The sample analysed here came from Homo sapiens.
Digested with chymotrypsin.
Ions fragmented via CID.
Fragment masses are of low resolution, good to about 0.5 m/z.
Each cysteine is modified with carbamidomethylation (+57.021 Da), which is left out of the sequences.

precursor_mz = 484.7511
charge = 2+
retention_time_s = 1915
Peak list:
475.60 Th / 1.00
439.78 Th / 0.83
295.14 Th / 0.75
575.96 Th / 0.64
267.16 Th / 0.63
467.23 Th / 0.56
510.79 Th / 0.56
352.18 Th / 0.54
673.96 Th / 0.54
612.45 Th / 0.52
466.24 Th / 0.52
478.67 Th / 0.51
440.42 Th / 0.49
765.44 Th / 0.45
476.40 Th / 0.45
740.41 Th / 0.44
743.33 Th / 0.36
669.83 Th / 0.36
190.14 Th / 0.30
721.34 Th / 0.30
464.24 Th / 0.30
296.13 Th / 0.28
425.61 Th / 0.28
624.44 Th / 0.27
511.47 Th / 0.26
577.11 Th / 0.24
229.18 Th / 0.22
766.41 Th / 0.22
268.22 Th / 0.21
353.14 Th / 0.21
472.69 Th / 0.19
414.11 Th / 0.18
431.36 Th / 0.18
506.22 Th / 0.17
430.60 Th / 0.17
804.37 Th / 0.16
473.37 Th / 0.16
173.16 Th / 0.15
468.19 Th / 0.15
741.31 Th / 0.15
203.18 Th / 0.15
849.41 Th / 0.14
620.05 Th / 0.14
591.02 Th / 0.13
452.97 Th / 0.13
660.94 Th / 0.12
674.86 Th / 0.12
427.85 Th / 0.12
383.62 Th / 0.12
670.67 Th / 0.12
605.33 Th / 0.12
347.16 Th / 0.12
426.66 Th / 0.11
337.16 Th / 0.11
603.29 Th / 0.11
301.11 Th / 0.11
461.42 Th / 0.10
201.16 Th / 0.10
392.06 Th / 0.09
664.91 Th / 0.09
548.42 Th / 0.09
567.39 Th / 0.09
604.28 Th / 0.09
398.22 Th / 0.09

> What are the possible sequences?
1) LDYTEVKT 99%

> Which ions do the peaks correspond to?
{"a2": 201.16, "b2": 229.18, "y3": 347.16, "b3": 392.06, "p-18^2": 475.60, "b6": 721.34, "y6": 740.41, "y6+i": 741.31, "b7": 849.41}

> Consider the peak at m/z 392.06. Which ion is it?
What appears at m/z 392.06 is b3, namely the first 3 residues (LDY), charge 1+.

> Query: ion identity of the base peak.
m/z 475.60 is p-18^2: the whole peptide after loss of water.

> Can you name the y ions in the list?
y3 and y6.

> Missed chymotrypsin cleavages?
Missed cleavage count: 2; located after L1 and Y3.